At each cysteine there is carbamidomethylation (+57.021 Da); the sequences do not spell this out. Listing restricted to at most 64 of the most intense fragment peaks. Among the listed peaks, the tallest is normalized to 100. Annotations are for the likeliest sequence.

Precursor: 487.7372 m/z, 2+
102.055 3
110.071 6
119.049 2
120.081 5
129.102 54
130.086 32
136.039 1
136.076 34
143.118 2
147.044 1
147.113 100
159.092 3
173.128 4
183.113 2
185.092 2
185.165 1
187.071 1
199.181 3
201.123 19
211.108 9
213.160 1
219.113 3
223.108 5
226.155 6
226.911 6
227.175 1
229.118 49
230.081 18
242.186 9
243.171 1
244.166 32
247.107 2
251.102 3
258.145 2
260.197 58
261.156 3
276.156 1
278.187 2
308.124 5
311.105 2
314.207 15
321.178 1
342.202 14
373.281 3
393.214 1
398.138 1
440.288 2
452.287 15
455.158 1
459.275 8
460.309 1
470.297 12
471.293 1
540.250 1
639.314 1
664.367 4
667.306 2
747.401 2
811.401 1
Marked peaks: y1 +K = 147.113, y2 +P = 244.166, y6 = 664.367, y7 +M[+15.9949] = 811.401, b2 +YM[+15.9949] = 311.105, b3 +S = 398.138, y1-H2O = 129.102, y1-NH3 = 130.086, y2-H2O = 226.155, y7-CH4SO = 747.401, b2-CH4SO = 247.107, b6-CH4SO = 667.306, internal-SYG = 308.124, internal-M[+15.9949]SYG = 455.158, imm. Y = 136.076
Leading candidate: YM[+15.9949]SYGIPK (0.98)
Modifications: oxidation on M2
Elemental formula: C45H67N9O13S
Monoisotopic mass: 973.4579 Da
Precursor mass error: +2.0 ppm
Share of listed intensity explained: 48%
Measured neutral mass: 973.460 Da
Specificity: one end was not made by the enzyme
Stretches of unproven order: Y4-I6

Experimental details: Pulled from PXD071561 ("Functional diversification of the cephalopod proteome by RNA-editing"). The sample was obtained from Doryteuthis pealeii. The peptides result from digestion with trypsin. Acquired on Orbitrap Exploris 480 with HCD.